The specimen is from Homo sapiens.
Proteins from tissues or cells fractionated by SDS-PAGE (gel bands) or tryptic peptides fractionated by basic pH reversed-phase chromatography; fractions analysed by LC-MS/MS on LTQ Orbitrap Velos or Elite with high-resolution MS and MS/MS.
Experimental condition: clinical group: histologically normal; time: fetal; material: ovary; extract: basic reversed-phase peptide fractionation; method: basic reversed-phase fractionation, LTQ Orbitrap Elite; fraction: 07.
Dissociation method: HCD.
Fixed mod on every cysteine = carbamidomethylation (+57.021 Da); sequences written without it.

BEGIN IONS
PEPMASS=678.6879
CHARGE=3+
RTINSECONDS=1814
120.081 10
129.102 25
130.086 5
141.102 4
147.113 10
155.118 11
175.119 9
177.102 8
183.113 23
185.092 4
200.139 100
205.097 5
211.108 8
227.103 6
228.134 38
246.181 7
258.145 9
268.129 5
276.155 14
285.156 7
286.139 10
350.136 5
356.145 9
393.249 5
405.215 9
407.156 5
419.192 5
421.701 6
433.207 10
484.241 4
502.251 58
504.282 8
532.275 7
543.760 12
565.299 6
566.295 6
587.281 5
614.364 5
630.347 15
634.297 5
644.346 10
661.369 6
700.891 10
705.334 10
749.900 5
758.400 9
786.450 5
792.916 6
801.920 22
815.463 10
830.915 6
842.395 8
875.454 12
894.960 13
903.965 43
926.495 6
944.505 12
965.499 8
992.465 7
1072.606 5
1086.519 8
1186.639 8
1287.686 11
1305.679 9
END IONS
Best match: NLGFSDLTNKEGKKPEEK
Confidence in the match: 0.99
Chemical formula: C88H144N24O31 | Calculated monoisotopic mass: 2033.0429 Da | Precursor error: -0.5 ppm | Share of listed intensity explained: 71% | Backbone bonds with an ion: 14 of 17 | Protein match: FACT complex subunit SPT16 (SUPT16H, Q9Y5B9) | Position in protein: 380-397
Explained peaks: imm(F) 120.08, y1-H2O 129.10, y1-NH3 130.09, y1 147.11, GF-CO internal 177.10, a2 200.14, GF internal 205.10, b2-NH3 211.11, PE internal 227.10, b2 228.13, y2-H2O 258.15, b3-NH3 268.13, y2 276.16, b3 285.16, FSD internal 350.14, PEE internal 356.15, LGFS internal 405.22, GFSD internal 407.16, y4-H2O 484.24, y4 502.25, y5 630.35, y11++ 644.35, y12++ 700.89, y13++ 758.40, y14-H2O++ 792.92, y14++ 801.92, y7 815.46, y15++ 875.45, y16-H2O++ 894.96, y16++ 903.97, y8-H2O 926.50, y8 944.51, y9 1072.61, y10 1186.64, y11 1287.69